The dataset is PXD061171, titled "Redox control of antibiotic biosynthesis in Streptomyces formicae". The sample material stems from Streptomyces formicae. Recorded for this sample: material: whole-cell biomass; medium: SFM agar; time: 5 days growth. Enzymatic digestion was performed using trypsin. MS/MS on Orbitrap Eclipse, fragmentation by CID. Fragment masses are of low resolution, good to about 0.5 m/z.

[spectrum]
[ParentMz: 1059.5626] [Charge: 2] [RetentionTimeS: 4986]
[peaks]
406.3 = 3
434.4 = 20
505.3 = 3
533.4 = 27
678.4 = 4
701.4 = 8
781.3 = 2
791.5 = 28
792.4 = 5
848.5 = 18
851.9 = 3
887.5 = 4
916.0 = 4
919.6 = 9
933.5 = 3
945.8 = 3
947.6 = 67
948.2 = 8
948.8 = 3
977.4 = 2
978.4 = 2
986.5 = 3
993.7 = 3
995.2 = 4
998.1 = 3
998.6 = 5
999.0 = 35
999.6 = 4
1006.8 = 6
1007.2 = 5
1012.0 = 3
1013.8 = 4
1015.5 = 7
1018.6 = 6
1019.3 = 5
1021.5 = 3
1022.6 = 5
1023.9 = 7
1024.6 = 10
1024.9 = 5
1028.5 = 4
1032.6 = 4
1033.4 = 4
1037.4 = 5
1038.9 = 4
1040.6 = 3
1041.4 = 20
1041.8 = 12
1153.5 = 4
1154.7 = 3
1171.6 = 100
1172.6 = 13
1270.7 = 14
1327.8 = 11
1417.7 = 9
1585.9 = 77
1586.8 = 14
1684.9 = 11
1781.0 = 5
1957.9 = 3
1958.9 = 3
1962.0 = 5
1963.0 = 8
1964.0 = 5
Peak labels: 678.4 y6, 791.5 y7, 977.4 y9, 1171.6 y11, 1270.7 y12, 1417.7 y13, 1585.9 y15, 1684.9 y16, 434.4 b1, 533.4 b2, 701.4 b4, 848.5 b5, 947.6 b6, 1327.8 b10, 1781.0 b15, 406.3 a1, 505.3 a2, 919.6 a6, 792.4 y7 M+1, 1172.6 y11 M+1, 1586.8 y15 M+1
Peptide call: [+304.2071]-EVPAFVPPADLGPGEYR (99%)
Modified residues: a TMTpro tag on the N-terminus
Molecular formula: C92[13C]7H149N21[15N]2O28
Monoisotopic mass: 2117.1118 Da
Source protein: Succinate dehydrogenase iron-sulfur protein (KY5_5205c, A0A291QFI7)
Residues: 114-130
Precursor neutral mass: 2117.111 Da
Stretches of unproven order: P3-A4, A9-D10, G12-E15, Y16-R17